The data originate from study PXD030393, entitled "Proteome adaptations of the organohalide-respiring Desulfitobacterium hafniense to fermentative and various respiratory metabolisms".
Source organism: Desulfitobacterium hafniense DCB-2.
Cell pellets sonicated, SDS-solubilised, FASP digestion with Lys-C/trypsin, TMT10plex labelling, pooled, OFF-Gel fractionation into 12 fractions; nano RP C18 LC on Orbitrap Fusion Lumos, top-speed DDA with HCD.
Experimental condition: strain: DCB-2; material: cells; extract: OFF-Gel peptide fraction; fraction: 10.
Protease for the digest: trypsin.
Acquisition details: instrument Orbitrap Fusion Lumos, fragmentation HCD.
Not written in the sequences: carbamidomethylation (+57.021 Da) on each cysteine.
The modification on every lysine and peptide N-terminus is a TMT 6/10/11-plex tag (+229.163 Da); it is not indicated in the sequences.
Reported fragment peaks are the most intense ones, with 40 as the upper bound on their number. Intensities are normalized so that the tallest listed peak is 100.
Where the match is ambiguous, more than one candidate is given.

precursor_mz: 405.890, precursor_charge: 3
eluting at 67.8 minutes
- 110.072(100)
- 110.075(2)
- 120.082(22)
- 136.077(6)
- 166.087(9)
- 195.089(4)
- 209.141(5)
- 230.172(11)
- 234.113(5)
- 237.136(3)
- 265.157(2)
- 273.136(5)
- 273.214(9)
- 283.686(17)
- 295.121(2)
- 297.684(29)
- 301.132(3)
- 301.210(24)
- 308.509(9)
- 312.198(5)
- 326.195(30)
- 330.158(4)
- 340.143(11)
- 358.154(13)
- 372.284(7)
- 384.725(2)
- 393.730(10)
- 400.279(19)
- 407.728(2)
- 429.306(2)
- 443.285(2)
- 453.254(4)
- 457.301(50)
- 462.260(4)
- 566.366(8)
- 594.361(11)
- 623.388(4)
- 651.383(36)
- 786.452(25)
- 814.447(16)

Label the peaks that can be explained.
y1 +F 166.087
y2 +V 265.157
b1 +A 301.210
b2 +V 400.279
b3 +G 457.301
b4 +H 594.361
b4++ 297.684
b5 +G 651.383
b5++ 326.195
b6 +Y 814.447
b6++ 407.728
a1 273.214
a2 372.284
a3 429.306
a4 566.366
a5 623.388
a6 786.452
internal GH 195.089
internal HV-CO 209.141
internal HV 237.136
internal YH-CO 273.136
internal YH 301.132
internal HGY 358.154
Imm-H 110.072
Imm-F 120.082
Imm-Y 136.077
tag ion 230.172

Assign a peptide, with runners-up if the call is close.
AVGHGYHVF (prob. 99%)

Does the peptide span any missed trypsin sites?
No site was missed.

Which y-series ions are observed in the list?
y1 and y2.